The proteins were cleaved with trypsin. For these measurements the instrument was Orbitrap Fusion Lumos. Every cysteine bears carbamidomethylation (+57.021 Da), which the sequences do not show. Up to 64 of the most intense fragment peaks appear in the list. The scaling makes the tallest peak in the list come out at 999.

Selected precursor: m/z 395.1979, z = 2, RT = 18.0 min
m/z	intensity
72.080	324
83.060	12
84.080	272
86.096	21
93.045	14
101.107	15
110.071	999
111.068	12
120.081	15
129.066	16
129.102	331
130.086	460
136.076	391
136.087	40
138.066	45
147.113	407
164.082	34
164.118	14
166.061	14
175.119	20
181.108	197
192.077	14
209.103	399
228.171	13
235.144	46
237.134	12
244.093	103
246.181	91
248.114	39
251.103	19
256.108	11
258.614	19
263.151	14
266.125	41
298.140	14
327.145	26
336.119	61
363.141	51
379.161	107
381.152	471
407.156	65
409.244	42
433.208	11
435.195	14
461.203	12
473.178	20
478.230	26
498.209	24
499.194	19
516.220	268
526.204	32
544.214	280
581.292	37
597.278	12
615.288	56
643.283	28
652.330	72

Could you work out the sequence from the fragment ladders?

With m/z 395.1979 and charge 2+, the precursor has a neutral mass of 788.381 Da.

y ladder from the C-terminus, baseline water + proton = 19.018:
y1 147.113: +128.095 = K
y2 246.181: +99.068 = V
y3 409.244: +163.063 = Y
y5 581.292: +172.048 = maybe D + G; order not shown
y6 652.330: +71.038 = A
Mass difference, last y ion to MH+: 137.06 = H

b-ion series, N-terminus onward, starting at 1.007 (a proton):
b2 209.103: +208.096 = maybe A + H; order not shown
b3 266.125: +57.022 = G
b4 381.152: +115.027 = D
b5 544.214: +163.062 = Y
b6 643.283: +99.069 = V
Last b -> MH+ - H2O (whole peptide): 128.09 = K

The matched peptide is HAGDYVK, calculated mass 788.382 Da.

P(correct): 99%
Interpreted peaks:
m/z 147.113: y1
m/z 246.181: y2
m/z 409.244: y3
m/z 581.292: y5
m/z 652.330: y6
m/z 209.103: b2
m/z 266.125: b3
m/z 381.152: b4
m/z 544.214: b5
m/z 643.283: b6
m/z 129.102: y1-18
m/z 130.086: y1-17
m/z 228.171: y2-18
m/z 248.114: b3-18
m/z 363.141: b4-18
m/z 526.204: b5-18
m/z 181.108: a2
m/z 516.220: a5
m/z 615.288: a6
m/z 129.066: internal-AG
m/z 244.093: internal-AGD
m/z 336.119: internal-GDY
m/z 407.156: internal-AGDY
m/z 72.080: imm. V
m/z 84.080: imm. K-17
m/z 101.107: imm. K
m/z 110.071: imm. H
m/z 136.076: imm. Y